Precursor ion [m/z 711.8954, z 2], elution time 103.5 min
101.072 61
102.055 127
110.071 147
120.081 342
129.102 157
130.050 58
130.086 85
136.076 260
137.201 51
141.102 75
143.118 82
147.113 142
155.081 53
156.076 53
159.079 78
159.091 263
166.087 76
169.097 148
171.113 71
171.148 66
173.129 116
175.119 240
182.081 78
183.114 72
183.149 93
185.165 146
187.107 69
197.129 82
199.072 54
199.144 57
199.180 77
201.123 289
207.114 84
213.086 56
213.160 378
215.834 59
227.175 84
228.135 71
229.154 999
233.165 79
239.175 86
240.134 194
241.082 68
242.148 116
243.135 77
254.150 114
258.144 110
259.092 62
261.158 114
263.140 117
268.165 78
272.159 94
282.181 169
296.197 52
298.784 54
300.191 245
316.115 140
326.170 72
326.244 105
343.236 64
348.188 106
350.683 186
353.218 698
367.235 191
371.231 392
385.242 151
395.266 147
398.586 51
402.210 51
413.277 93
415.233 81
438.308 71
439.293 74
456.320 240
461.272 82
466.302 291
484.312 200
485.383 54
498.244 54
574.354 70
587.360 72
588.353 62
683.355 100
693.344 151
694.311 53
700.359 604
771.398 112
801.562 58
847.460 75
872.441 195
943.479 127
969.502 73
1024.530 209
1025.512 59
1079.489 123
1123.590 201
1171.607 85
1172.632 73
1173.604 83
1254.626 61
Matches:
* LSVVDTYAILSNK	0.99
Mods: none; Calculated monoisotopic mass: 1421.7766 Da; Error: -0.2 ppm; Share of listed intensity explained: 17%; Bond coverage: 8 of 12; Termini: one end was not made by the enzyme
Marked peaks: b2 = 201.12, immonium Y = 136.08, b3 = 300.19, y9 = 1024.53, y10 = 1123.59, b3-H2O = 282.18, y1-H2O = 129.10, y1 = 147.11, a2 = 173.13, y2 = 261.16, y3 = 348.19, y1-NH3 = 130.09, y4 = 461.27, b2-H2O = 183.11, y5 = 574.35

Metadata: Protease: trypsin. Ion dissociation was performed by HCD.